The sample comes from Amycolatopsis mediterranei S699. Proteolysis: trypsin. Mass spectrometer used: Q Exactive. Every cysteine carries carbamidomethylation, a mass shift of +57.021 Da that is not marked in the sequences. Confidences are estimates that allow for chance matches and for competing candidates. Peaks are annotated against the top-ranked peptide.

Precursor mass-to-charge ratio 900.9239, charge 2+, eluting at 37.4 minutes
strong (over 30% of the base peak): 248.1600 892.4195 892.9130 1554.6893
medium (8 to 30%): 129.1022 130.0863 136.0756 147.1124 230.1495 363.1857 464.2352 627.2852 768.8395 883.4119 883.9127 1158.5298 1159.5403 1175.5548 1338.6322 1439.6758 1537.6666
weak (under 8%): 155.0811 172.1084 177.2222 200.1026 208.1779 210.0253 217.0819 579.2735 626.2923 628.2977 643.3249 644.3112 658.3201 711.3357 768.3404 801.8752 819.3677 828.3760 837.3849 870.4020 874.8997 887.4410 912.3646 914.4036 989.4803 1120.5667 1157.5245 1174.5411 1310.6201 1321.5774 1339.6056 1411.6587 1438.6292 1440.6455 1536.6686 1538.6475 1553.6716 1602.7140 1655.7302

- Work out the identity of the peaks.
  147.1124 → y1 +K
248.1600 → y2 +T
363.1857 → y3 +D
464.2352 → y4 +T
914.4036 → y8
1158.5298 → y10 +PF
200.1026 → b2 +QA
643.3249 → b6
887.4410 → b8 +PF
1174.5411 → b11 +TGE
1553.6716 → b14 +YTD
129.1022 → y1-H2O
130.0863 → y1-NH3
230.1495 → y2-H2O
1655.7302 → y15-NH3
828.3760 → y15-NH3^2+
626.2923 → b6-NH3
870.4020 → b8-NH3
1157.5245 → b11-NH3
579.2735 → b11-NH3^2+
1536.6686 → b14-NH3
768.3404 → b14-H2O^2+
768.8395 → b14-NH3^2+
819.3677 → b15-NH3^2+
172.1084 → a2
892.4195 → precursor-NH3^2+
217.0819 → internal TD
136.0756 → Y immonium
1159.5403 → y10 isotope

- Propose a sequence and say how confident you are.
  QAGTERPFTGEYTDTK, 0.99